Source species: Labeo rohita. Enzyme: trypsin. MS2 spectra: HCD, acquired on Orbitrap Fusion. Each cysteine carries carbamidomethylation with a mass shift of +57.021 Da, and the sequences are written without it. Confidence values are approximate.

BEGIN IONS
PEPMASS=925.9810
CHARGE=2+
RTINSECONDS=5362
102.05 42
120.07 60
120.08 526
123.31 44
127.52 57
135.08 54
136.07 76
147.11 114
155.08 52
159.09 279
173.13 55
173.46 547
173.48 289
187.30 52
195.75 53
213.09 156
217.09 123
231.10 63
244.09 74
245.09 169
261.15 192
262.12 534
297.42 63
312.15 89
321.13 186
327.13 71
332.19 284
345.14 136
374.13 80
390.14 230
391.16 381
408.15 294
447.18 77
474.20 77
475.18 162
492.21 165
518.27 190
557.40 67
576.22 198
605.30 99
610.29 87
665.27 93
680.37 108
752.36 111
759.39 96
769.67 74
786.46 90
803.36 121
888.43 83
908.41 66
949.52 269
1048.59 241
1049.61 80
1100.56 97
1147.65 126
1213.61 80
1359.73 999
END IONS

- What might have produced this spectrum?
  1. FNETPDVVYNDIALLK, 99%

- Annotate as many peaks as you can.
  102.05	imm. E
120.08	imm. F
136.07	imm. Y
147.11	y1
213.09	internal-PD
245.09	b2-17
262.12	b2
327.13	internal-NET-18
345.14	internal-NET
374.13	b3-17
391.16	b3
474.20	b4-18
475.18	b4-17
492.21	b4
557.40	y5
680.37	y12^2
786.46	y7
803.36	b7
949.52	y8
1048.59	y9
1147.65	y10
1359.73	y12